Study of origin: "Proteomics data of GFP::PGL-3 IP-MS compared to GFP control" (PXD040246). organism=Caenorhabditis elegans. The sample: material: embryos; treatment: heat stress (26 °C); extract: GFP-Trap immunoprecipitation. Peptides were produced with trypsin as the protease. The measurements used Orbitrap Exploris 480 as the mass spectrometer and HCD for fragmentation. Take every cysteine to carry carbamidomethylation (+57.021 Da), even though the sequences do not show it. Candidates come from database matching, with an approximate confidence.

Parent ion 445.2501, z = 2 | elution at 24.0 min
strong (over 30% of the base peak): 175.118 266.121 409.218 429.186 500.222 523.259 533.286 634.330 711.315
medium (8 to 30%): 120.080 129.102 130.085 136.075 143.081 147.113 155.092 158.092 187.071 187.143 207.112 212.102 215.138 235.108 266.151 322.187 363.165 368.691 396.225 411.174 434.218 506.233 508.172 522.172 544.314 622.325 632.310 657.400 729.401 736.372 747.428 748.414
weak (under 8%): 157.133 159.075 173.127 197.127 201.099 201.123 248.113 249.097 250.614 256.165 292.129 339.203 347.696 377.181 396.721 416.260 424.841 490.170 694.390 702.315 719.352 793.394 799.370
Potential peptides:
* AALTVMQR: 99%
Mods: none
Molecular formula: C37H68N12O11S
Intensity explained: 19%
Cleavages seen: 5 of 7
Order not fixed by the main ion series: M6-Q7
Labelled peaks:
- 175.12: y1
- 434.22: y3
- 533.29: y4
- 634.33: y5
- 143.08: b2
- 256.17: b3
- 158.09: y1-17
- 729.40: y6-18
- 339.20: b4-18